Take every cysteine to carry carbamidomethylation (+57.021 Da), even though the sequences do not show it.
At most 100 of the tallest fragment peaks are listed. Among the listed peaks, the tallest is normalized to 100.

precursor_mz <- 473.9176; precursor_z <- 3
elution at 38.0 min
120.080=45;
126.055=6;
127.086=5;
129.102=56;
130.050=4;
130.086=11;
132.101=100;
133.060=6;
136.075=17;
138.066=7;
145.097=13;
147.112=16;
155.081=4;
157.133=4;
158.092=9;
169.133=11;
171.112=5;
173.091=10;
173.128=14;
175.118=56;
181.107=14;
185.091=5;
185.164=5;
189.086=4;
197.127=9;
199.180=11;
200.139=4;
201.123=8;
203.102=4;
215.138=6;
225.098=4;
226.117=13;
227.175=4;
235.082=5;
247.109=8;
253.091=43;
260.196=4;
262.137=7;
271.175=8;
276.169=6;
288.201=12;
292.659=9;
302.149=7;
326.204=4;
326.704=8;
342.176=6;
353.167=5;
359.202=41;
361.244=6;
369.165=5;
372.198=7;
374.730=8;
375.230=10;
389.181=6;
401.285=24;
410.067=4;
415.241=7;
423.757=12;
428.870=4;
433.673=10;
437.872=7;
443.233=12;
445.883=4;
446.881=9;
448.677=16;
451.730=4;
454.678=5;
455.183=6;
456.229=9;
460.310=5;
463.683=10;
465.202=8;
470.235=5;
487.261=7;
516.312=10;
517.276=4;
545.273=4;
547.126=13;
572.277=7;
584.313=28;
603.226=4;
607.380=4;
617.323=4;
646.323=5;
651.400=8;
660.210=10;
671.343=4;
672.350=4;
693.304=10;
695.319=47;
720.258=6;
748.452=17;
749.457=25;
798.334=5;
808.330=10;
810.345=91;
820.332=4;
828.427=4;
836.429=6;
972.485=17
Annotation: y1 175.12; F immonium 120.08; y3 359.20; y5 584.31; y9 972.49; a2 145.10; b2 173.09; y1-NH3 158.09; y5^2+ 292.66; y4 487.26; b3-H2O 302.15; internal PGFS 389.18; y3-NH3 342.18; b8 836.43; y4-NH3 470.24; b2-H2O 155.08; y6 671.34
Match: ATFKPGFSPQPSR
ID confidence: 0.99
Modified residues: none
Monoisotopic mass: 1418.7306 Da
Share of listed intensity explained: 22%
Bond coverage: 7 of 12
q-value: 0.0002
Protein: Protein phosphatase 1 regulatory subunit 3A (Ppp1r3a, Q99MR9)
Residues: 33-45
Organism: Mus musculus
Further peaks fit a co-eluting peptide: RTNAENEFVTIK (3+, m/z 474.58): y1 147.11; y2 260.20; y3 361.24; b3 372.20; b4 443.23; y4 460.31; b5 572.28; y5 607.38

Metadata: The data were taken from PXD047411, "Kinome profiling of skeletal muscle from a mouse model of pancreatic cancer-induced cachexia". The analysed material came from Mus musculus. Experimental condition: strain: C57BL/6J; material: quadriceps muscle; extract: multiplexed kinase inhibitor bead enrichment. Digestion was done with trypsin. MS instrument: Q Exactive HF | fragmentation: HCD.